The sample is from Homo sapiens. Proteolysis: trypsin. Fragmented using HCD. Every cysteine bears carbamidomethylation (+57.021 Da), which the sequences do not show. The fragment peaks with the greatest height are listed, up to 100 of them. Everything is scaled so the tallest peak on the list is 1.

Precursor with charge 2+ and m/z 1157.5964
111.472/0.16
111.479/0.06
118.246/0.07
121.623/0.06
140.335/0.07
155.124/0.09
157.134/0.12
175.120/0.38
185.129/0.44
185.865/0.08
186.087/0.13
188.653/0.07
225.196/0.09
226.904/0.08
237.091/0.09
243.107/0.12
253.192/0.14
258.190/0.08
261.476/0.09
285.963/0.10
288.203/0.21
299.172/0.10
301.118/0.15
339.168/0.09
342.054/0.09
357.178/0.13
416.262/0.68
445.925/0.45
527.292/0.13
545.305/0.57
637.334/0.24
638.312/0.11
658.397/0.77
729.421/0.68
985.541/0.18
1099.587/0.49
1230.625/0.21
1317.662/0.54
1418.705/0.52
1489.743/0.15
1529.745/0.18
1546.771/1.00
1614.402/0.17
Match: LALN(deam)GQGLGATSMNQQALEQLR - 0.85; alternatively LALNGQ(deam)GLGATSMNQQALEQLR - 0.10
Mods: deamidation on N4
Chemical formula: C96H164N30O34S
Explained intensity: 71%
Cleavages seen: 13 of 21
Protein: Galectin-12 (LGALS12, Q96DT0)
Residues: 300-321
Measured neutral mass: 2313.178 Da
Residues whose order the peaks leave open: L1-A2, L3-L8, A17-L18
Fragment matches (best match): 157.134 a2, 175.120 y1, 185.129 b2, 186.087 int(GQ), 243.107 int(NQ), 288.203 y2, 299.172 int(QGL), 357.178 int(ALN(deam)G), 416.262 y3, 527.292 y4-H2O, 545.305 y4, 637.334 b7-H2O, 638.312 b7-NH3, 729.421 y6, 985.541 y8, 1099.587 y9, 1230.625 y10, 1317.662 y11, 1418.705 y12, 1489.743 y13, 1529.745 y14-NH3, 1546.771 y14